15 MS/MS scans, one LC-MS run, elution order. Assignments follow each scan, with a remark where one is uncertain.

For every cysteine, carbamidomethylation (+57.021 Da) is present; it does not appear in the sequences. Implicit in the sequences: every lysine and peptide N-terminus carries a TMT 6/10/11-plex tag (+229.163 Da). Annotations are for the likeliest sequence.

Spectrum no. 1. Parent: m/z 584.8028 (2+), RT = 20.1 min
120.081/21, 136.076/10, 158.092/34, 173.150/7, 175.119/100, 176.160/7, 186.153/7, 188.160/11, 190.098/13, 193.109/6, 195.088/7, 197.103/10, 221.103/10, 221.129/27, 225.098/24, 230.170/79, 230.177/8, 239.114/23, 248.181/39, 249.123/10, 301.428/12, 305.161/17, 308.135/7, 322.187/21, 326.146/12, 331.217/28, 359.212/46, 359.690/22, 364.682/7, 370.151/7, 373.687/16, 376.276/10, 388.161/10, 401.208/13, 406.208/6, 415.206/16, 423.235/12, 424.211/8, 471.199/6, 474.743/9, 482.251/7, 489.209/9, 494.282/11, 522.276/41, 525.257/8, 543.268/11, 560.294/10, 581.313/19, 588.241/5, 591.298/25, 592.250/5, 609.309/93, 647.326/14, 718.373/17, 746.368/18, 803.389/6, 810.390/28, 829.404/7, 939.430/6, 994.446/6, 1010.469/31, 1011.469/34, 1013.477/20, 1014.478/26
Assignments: 120.081: F immonium; 136.076: Y immonium; 158.092: y1-NH3; 175.119: y1; 197.103: internal-SH-CO; 221.103: internal-HT-H2O; 221.129: internal-TF-CO; 225.098: internal-SH; 230.170: cleaved tag; 239.114: internal-HT; 249.123: internal-TF; 305.161: y2-NH3; 308.135: internal-SHT-H2O; 322.187: y2; 326.146: internal-SHT; 331.217: a1; 359.212: b1; 364.682: b4-H2O++; 370.151: internal-YSH-H2O; 373.687: b4++; 388.161: internal-YSH; 406.208: y3-NH3; 415.206: b5-H2O++; 423.235: y3; 424.211: b5++; 489.209: internal-YSHT; 494.282: a2; 522.276: b2; 543.268: y4-NH3; 560.294: y4; 581.313: a3; 591.298: b3-H2O; 609.309: b3; 647.326: y5; 718.373: a4; 746.368: b4; 810.390: y6; 829.404: b5-H2O
Hits: {"EYSHTFR": "confident"}
Error: +3.0 ppm
Intensity explained: 72%
Bonds covered: 6 of 6
Protein's organism: Mus musculus

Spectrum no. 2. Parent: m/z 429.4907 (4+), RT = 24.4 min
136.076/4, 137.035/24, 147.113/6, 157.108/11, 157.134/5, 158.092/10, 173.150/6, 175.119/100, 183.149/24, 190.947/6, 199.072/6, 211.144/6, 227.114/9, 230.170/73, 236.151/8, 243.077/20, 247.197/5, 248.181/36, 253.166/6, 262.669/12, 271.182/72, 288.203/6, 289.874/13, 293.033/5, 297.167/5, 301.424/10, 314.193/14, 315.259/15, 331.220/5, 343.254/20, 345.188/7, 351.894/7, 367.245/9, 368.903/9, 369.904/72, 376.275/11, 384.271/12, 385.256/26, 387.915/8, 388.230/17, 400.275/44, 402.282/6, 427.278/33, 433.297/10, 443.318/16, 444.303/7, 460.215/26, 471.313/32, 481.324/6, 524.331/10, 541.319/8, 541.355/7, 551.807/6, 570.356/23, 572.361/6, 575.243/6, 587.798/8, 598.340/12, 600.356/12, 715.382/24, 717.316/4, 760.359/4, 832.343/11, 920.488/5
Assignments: 157.108: y1-H2O; 158.092: y1-NH3; 175.119: y1; 183.149: internal-PI-CO; 211.144: internal-PI; 230.170: cleaved tag; 262.669: y4-NH3++; 271.182: y4++; 314.193: y2-NH3; 315.259: a1; 331.220: y2; 343.254: b1; 345.188: internal-TSR; 367.245: internal-PIR; 400.275: b2; 427.278: y3-NH3; 443.318: a3; 444.303: y3; 460.215: internal-DTSR; 471.313: b3; 524.331: y4-NH3; 541.355: y4; 572.361: a4; 587.798: b9++; 600.356: b4; 715.382: b5
Hits: {"LGAEDTSRDPIRR": "confident"}
Error: +0.7 ppm
Intensity explained: 58%
Bonds covered: 9 of 12
Protein's organism: Mus musculus

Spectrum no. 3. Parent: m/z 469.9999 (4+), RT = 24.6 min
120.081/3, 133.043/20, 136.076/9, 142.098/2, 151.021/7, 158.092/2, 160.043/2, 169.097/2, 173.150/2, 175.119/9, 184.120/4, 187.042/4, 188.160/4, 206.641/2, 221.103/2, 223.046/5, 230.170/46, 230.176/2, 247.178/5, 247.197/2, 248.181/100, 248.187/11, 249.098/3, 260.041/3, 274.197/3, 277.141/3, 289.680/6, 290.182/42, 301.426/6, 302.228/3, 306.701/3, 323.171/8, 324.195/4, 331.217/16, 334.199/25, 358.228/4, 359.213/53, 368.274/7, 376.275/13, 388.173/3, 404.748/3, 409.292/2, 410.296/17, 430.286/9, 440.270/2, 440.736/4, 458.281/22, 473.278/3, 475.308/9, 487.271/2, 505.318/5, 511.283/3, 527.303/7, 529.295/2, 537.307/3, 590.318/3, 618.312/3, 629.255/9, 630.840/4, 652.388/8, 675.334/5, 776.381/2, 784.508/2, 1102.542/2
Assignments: 120.081: F immonium; 133.043: C(cam) immonium; 230.170: cleaved tag; 331.217: a1; 359.213: b1; 376.275: y1; 404.748: y4++; 430.286: a2; 440.270: b2-H2O; 458.281: b2; 473.278: y5++; 505.318: y2; 537.307: y6++; 590.318: a3; 618.312: b3; 652.388: y3; 675.334: b4
Hits: {"EVCGEQHRFEK": "confident"}
Error: +2.0 ppm
Intensity explained: 37%
Bonds covered: 10 of 10
Protein's organism: Mus musculus

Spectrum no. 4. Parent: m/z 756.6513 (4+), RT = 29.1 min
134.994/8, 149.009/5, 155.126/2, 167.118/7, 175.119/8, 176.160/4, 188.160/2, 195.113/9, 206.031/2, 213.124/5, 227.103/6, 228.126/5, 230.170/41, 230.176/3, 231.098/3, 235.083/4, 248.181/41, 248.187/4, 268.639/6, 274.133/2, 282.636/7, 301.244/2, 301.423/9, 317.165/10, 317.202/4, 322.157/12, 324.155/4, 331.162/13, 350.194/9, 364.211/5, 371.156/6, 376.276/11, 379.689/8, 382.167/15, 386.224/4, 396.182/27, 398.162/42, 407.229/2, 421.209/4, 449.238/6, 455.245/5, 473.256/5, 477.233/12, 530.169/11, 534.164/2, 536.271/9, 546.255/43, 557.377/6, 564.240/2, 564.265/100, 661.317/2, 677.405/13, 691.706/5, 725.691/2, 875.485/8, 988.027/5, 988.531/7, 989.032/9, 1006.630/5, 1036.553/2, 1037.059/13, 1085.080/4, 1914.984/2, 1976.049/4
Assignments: 230.170: cleaved tag; 317.202: b1; 324.155: internal-PPE; 376.276: y1; 421.209: internal-PPPE; 449.238: a2; 477.233: b2; 536.271: a3; 546.255: b3-H2O; 564.265: b3; 661.317: b4; 988.027: y14++; 988.531: y14++ iso1; 989.032: y14++ iso2; 1006.630: y5; 1036.553: y15++; 1085.080: y16++
Hits: {"SCSPPPPPPEPTSEGRDSGKEK": "probable"}
Error: +4.1 ppm
Intensity explained: 42%
Bonds covered: 9 of 21
Protein's organism: Mus musculus

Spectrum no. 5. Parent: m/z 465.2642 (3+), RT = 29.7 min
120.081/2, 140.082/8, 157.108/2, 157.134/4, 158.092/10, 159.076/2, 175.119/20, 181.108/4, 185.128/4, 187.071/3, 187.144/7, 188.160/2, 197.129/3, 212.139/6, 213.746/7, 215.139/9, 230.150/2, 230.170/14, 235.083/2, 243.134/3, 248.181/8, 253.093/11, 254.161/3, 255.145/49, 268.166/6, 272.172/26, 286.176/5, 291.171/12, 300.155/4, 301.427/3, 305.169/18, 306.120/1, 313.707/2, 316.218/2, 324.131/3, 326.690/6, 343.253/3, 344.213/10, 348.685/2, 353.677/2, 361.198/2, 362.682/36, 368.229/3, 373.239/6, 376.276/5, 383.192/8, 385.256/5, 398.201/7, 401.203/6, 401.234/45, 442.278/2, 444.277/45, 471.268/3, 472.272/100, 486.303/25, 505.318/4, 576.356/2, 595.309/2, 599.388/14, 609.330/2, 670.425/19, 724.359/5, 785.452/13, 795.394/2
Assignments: 157.108: y1-H2O; 157.134: internal-AI-CO; 158.092: y1-NH3; 159.076: internal-DA-CO; 175.119: y1; 185.128: internal-AI; 187.071: internal-DA; 187.144: internal-IT-CO; 197.129: internal-IT-H2O; 215.139: internal-IT; 230.170: cleaved tag; 253.093: internal-HD; 254.161: y2-H2O; 255.145: y2-NH3; 268.166: internal-AIT-H2O; 272.172: y2; 286.176: internal-AIT; 300.155: internal-DAI; 305.169: b4++; 316.218: a1; 324.131: internal-AHD; 344.213: b1; 353.677: b5-H2O++; 362.682: b5++; 368.229: y3-NH3; 373.239: a2; 385.256: y3; 398.201: b6++; 401.203: internal-DAIT; 401.234: b2; 444.277: a3; 472.272: b3; 486.303: y4; 599.388: y5; 609.330: b4; 670.425: y6; 724.359: b5; 785.452: y7; 795.394: b6
Hits: {"NGAHDAITIPR": "confident"}
Error: +2.2 ppm
Intensity explained: 84%
Bonds covered: 10 of 10
Protein's organism: Mus musculus

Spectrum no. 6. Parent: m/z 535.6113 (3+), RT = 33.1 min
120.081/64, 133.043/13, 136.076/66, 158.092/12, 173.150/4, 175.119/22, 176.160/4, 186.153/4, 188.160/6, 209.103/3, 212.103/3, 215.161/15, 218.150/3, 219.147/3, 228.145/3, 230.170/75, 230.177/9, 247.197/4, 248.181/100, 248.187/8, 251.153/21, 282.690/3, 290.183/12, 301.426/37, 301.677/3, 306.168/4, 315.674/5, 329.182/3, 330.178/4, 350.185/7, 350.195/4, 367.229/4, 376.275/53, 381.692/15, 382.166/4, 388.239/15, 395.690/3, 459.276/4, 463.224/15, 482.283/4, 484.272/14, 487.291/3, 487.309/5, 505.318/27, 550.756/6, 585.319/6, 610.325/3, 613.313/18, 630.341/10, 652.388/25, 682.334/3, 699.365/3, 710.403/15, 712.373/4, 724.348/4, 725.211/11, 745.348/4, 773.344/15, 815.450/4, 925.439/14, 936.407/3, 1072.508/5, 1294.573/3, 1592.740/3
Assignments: 120.081: F immonium; 133.043: C(cam) immonium; 136.076: Y immonium; 230.170: cleaved tag; 251.153: b2++; 315.674: b3++; 376.275: y1; 395.690: b4++; 484.272: b2-NH3; 487.309: y2-H2O; 505.318: y2; 550.756: b6++; 613.313: b3-NH3; 630.341: b3; 652.388: y3; 773.344: b4-NH3; 815.450: y4; 936.407: b5-NH3
Hits: {"RDECYFEK": "confident"}
Error: +3.1 ppm
Intensity explained: 50%
Bonds covered: 6 of 7
Protein's organism: Mus musculus

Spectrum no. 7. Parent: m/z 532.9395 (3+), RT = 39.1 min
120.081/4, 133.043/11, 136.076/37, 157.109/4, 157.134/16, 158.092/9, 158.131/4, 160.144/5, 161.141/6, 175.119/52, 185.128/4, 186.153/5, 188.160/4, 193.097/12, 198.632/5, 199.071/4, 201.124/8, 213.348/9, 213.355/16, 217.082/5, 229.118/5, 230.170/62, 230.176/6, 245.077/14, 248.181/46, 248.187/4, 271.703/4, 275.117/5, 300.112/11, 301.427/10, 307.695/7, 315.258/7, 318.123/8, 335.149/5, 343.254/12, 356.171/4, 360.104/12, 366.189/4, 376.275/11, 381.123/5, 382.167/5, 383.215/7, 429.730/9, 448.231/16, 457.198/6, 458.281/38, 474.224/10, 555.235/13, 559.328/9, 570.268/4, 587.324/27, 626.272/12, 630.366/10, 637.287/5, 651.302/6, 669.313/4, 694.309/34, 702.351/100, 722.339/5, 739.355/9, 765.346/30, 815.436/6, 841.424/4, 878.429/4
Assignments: 133.043: C(cam) immonium; 136.076: Y immonium; 157.109: y1-H2O; 157.134: internal-LA-CO; 158.092: y1-NH3; 175.119: y1; 185.128: internal-LA; 201.124: internal-DL-CO; 217.082: internal-DE-CO; 229.118: internal-DL; 230.170: cleaved tag; 245.077: internal-DE; 315.258: a1; 343.254: b1; 356.171: y5++; 360.104: internal-DED; 381.123: internal-GYC; 448.231: y7++; 458.281: b2; 474.224: y3-NH3; 559.328: a3; 570.268: y9++; 587.324: b3; 637.287: y4-NH3; 694.309: y5-NH3; 702.351: b4; 765.346: y6-NH3; 815.436: b5; 878.429: y7-NH3
Hits: {"LDEDLAGYCRR": "confident"}
Error: +2.4 ppm
Intensity explained: 66%
Bonds covered: 7 of 10
Protein's organism: Mus musculus

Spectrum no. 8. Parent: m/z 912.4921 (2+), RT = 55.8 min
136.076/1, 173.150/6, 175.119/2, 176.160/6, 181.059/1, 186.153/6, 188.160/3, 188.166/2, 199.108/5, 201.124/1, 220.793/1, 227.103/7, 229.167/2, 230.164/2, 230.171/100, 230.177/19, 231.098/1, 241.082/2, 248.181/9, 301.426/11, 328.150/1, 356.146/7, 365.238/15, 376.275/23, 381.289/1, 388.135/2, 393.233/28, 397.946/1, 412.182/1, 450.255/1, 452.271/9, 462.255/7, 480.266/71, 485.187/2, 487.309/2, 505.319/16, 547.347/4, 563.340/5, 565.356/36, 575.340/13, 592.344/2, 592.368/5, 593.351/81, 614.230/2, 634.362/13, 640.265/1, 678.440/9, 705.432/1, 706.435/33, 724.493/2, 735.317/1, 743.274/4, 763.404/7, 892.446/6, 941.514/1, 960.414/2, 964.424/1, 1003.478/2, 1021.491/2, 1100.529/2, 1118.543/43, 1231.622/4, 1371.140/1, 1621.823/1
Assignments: 136.076: Y immonium; 199.108: internal-PE-CO; 201.124: internal-SL; 227.103: internal-PE; 230.171: cleaved tag; 356.146: internal-PEE; 365.238: a1; 376.275: y1; 388.135: internal-EEE; 393.233: b1; 452.271: a2; 462.255: b2-H2O; 480.266: b2; 485.187: internal-PEEE; 487.309: y2-H2O; 505.319: y2; 565.356: a3; 575.340: b3-H2O; 593.351: b3; 614.230: internal-PEEEE; 634.362: y3; 678.440: a4; 706.435: b4; 743.274: internal-PEEEEE; 763.404: y4; 892.446: y5; 1003.478: y6-H2O; 1021.491: y6; 1100.529: y7-H2O; 1118.543: y7; 1231.622: y8
Hits: {"YSLIPEEEEEK": "confident"}
Error: +5.0 ppm
Intensity explained: 84%
Bonds covered: 10 of 10
Protein's organism: Mus musculus

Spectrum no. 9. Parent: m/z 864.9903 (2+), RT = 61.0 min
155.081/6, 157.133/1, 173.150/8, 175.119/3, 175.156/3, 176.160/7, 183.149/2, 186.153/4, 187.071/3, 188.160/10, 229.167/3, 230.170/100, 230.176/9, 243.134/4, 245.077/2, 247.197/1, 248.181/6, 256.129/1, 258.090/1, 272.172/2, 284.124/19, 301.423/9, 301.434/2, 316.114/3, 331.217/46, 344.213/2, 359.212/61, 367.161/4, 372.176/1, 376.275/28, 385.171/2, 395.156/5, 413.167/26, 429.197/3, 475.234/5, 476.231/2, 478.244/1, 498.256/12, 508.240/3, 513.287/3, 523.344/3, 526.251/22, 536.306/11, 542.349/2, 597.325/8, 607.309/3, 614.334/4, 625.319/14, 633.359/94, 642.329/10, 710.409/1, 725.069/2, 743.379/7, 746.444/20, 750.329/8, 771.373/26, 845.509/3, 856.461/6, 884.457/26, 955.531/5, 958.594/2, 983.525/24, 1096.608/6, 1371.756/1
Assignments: 155.081: internal-PG; 187.071: internal-GE; 230.170: cleaved tag; 243.134: internal-EL; 258.090: internal-PC; 284.124: internal-PGE; 316.114: internal-GEE; 331.217: a1; 359.212: b1; 372.176: internal-EEL; 376.275: y1; 413.167: internal-PGEE; 429.197: internal-GEEL; 513.287: b3; 526.251: internal-PGEEL; 536.306: y2; 614.334: a4; 625.319: internal-PGEELV; 633.359: y3; 642.329: b4; 743.379: a5; 746.444: y4; 771.373: b5; 845.509: y5; 856.461: a6; 884.457: b6; 955.531: a7; 958.594: y6; 983.525: b7; 1096.608: b8
Hits: {"EPGEELVIPCK": "confident"}
Error: +7.3 ppm
Intensity explained: 81%
Bonds covered: 9 of 10
Protein's organism: Mus musculus

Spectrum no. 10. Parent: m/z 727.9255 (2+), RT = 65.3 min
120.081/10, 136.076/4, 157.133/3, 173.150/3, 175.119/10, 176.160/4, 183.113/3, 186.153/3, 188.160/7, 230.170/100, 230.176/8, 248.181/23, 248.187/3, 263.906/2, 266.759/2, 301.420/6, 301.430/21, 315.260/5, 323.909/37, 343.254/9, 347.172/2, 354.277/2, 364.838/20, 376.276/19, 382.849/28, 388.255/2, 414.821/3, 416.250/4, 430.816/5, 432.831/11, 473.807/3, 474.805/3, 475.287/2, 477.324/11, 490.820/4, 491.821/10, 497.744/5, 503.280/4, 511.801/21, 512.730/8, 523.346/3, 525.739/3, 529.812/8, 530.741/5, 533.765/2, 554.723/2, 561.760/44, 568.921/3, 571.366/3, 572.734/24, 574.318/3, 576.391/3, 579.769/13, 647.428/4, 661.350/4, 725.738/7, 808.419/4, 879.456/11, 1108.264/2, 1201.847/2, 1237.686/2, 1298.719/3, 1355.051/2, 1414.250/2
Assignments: 120.081: F immonium; 230.170: cleaved tag; 376.276: y1; 388.255: a1; 416.250: b1; 475.287: a2; 477.324: y2; 503.280: b2; 574.318: b3; 576.391: y3; 647.428: y4; 661.350: b4; 808.419: b5; 879.456: b6
Hits: {"WSASFAVTK": "probable"}
Error: +2.0 ppm
Intensity explained: 31%
Bonds covered: 8 of 8
Protein's organism: Mus musculus

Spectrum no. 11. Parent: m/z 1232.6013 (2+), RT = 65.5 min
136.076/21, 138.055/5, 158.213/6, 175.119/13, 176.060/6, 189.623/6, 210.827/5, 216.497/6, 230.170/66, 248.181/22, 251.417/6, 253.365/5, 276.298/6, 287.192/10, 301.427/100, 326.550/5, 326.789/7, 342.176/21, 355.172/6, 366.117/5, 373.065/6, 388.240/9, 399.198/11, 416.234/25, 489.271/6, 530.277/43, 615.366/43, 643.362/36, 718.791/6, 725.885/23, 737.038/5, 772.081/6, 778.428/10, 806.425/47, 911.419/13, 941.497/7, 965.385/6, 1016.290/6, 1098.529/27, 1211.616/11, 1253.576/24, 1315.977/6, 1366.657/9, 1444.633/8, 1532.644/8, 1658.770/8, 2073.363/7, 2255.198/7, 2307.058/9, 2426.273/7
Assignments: 136.076: Y immonium; 175.119: y1; 230.170: cleaved tag; 287.192: b1; 342.176: y3-NH3; 388.240: a2; 399.198: y4-NH3; 416.234: b2; 530.277: b3; 615.366: a4; 643.362: b4; 778.428: a5; 806.425: b5; 911.419: y9; 1098.529: b7; 1211.616: b8; 1253.576: y13; 1366.657: y14; 1658.770: y16
Hits: {"GENLYYEIGVGEGTSYSGPSR": "probable"}
Error: +5.0 ppm
Intensity explained: 59%
Bonds covered: 9 of 20
Protein's organism: Mus musculus

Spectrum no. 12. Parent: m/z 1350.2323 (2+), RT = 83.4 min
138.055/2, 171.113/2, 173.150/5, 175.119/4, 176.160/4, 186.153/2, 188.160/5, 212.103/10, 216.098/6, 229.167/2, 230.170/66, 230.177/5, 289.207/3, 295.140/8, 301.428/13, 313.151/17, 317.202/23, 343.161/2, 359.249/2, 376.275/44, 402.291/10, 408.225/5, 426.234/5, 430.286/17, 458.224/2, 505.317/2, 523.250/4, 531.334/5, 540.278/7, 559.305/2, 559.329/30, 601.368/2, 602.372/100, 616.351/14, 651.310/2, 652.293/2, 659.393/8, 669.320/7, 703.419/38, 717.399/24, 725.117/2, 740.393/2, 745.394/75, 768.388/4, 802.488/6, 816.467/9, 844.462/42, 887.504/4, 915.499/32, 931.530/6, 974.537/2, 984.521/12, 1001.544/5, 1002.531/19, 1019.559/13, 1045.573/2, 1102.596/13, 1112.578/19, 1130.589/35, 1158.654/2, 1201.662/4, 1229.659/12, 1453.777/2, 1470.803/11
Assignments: 171.113: internal-VA; 212.103: internal-PN; 216.098: internal-SQ; 230.170: cleaved tag; 289.207: a1; 295.140: internal-PNT-H2O; 313.151: internal-PNT; 317.202: b1; 343.161: internal-NEV; 359.249: y1-NH3; 376.275: y1; 402.291: a2; 426.234: internal-PNTL; 430.286: b2; 458.224: internal-TLNE; 505.317: y2; 531.334: a3; 540.278: internal-PNTLN; 559.329: b3; 602.372: y3; 616.351: b4; 669.320: internal-PNTLNE; 703.419: y4; 717.399: a5; 745.394: b5; 802.488: y5; 816.467: a6; 844.462: b6; 887.504: a7; 915.499: b7; 931.530: y6; 974.537: a8; 984.521: b8-H2O; 1002.531: b8; 1045.573: y7; 1102.596: a9; 1112.578: b9-H2O; 1130.589: b9; 1158.654: y8; 1201.662: a10; 1229.659: b10; 1453.777: y11-NH3; 1470.803: y11
Hits: {"SLEGEVASQVPNTLNEVTPEK": "confident"}
Error: +2.6 ppm
Intensity explained: 89%
Bonds covered: 18 of 20
Protein's organism: Mus musculus

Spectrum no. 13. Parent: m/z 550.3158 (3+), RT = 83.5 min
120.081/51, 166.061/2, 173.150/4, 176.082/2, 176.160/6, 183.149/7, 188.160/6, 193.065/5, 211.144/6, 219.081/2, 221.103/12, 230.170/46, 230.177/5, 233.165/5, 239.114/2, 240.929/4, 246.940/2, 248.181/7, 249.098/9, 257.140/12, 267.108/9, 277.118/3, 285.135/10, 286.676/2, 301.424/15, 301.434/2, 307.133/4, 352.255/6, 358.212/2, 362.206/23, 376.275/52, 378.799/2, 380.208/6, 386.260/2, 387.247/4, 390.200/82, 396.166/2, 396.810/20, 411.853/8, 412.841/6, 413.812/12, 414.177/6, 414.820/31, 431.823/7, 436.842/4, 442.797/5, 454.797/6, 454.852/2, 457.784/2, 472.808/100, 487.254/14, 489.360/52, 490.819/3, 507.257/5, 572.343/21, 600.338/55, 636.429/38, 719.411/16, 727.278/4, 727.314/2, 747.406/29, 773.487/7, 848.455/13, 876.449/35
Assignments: 120.081: F immonium; 183.149: internal-PL-CO; 211.144: internal-PL; 230.170: cleaved tag; 239.114: internal-EH-CO; 249.098: internal-EH-H2O; 257.140: internal-HF-CO; 267.108: internal-EH; 277.118: internal-FE; 285.135: internal-HF; 358.212: internal-PLF; 362.206: a1; 376.275: y1; 387.247: y4++; 390.200: b1; 396.166: internal-FEH-H2O; 414.177: internal-FEH; 487.254: b2; 489.360: y2; 507.257: b6++; 572.343: a3; 600.338: b3; 636.429: y3; 719.411: a4; 747.406: b4; 773.487: y4; 848.455: a5; 876.449: b5
Hits: {"CPLFEHFLK": "confident"}
Error: +2.6 ppm
Intensity explained: 66%
Bonds covered: 8 of 8
Protein's organism: Mus musculus

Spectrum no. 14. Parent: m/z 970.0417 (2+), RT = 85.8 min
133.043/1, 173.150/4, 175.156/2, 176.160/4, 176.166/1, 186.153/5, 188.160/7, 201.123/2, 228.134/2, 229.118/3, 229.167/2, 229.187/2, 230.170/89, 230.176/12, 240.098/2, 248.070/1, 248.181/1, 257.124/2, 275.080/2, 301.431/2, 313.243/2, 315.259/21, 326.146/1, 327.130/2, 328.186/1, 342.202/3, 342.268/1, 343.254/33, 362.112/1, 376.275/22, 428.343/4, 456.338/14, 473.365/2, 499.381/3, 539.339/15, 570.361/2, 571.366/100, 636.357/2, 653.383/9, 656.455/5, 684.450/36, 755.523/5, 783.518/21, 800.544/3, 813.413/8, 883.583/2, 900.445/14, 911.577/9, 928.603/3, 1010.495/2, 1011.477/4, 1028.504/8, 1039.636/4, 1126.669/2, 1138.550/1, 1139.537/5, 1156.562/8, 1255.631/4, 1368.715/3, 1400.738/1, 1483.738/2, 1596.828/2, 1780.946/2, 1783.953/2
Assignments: 133.043: C(cam) immonium; 201.123: internal-LD-CO; 228.134: internal-VQ; 229.118: internal-LD; 230.170: cleaved tag; 248.070: internal-SC; 257.124: internal-QQ; 275.080: internal-CN; 315.259: a1; 328.186: internal-DLV; 342.202: internal-LDL; 343.254: b1; 362.112: internal-SCN; 376.275: y1; 428.343: a2; 456.338: b2; 539.339: y2; 571.366: b3; 636.357: y3-NH3; 653.383: y3; 656.455: a4; 684.450: b4; 755.523: a5; 783.518: b5; 813.413: y4; 883.583: a6; 900.445: y5; 911.577: b6; 1010.495: y6-H2O; 1011.477: y6-NH3; 1028.504: y6; 1039.636: b7; 1126.669: b8; 1138.550: y7-H2O; 1139.537: y7-NH3; 1156.562: y7; 1255.631: y8; 1368.715: y9; 1400.738: b10; 1483.738: y10; 1596.828: y11
Hits: {"LLDLVQQSCNYK": "confident"}
Error: +2.0 ppm
Intensity explained: 88%
Bonds covered: 11 of 11
Protein's organism: Mus musculus

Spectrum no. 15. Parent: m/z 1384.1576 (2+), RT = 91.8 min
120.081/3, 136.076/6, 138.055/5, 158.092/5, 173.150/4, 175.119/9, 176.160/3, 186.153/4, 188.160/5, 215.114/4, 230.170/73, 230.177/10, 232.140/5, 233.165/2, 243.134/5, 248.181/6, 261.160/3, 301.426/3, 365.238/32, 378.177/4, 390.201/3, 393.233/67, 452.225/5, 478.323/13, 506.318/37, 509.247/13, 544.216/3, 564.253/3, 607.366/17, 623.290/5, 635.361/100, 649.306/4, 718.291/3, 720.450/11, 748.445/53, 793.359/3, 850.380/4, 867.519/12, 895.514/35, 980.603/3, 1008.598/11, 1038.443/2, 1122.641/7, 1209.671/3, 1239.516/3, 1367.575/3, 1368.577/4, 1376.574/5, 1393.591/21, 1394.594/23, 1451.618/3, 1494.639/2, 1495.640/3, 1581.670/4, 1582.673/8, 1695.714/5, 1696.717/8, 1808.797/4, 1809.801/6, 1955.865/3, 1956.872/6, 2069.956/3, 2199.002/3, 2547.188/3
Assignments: 120.081: F immonium; 136.076: Y immonium; 158.092: y1-NH3; 175.119: y1; 215.114: y2-NH3; 230.170: cleaved tag; 232.140: y2; 233.165: internal-LF-CO; 243.134: internal-IE; 261.160: internal-LF; 365.238: a1; 378.177: y3-NH3; 390.201: internal-ELF; 393.233: b1; 452.225: y4; 478.323: a2; 506.318: b2; 509.247: y5; 607.366: a3; 635.361: b3; 720.450: a4; 748.445: b4; 867.519: a5; 895.514: b5; 980.603: a6; 1008.598: b6; 1038.443: y12-CH4SO; 1122.641: b7; 1209.671: b8; 1239.516: y15-CH4SO; 1393.591: y17-CH4SO; 1394.594: y17-CH4SO iso1; 1494.639: y18-CH4SO; 1495.640: y18-CH4SO iso1; 1581.670: y19-CH4SO; 1582.673: y19-CH4SO iso1; 1695.714: y20-CH4SO; 1696.717: y20-CH4SO iso1; 1808.797: y21-CH4SO; 1809.801: y21-CH4SO iso1; 1955.865: y22-CH4SO; 1956.872: y22-CH4SO iso1
Hits: {"YIELFLNSTPGGGSGM(+15.99)GGSGMGGYGR": "likely", "YIELFLNSTPGGGSGMGGSGM(+15.99)GGYGR": "unlikely"}
The peaks do not settle the modification site.
Protein's organism: Mus musculus

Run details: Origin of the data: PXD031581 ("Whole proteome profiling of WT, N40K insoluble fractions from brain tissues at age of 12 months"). The sample was obtained from Mus musculus. Sample conditions: run type: fraction series; material: hippocampus; time: 12 months of age; extract: RIPA-insoluble fraction (8 M urea, 2% SDS); tmt mix: wild type and N40K transgenic; fraction: 33. The sample was digested using trypsin. Instrument: Q Exactive HF (fragmentation by HCD).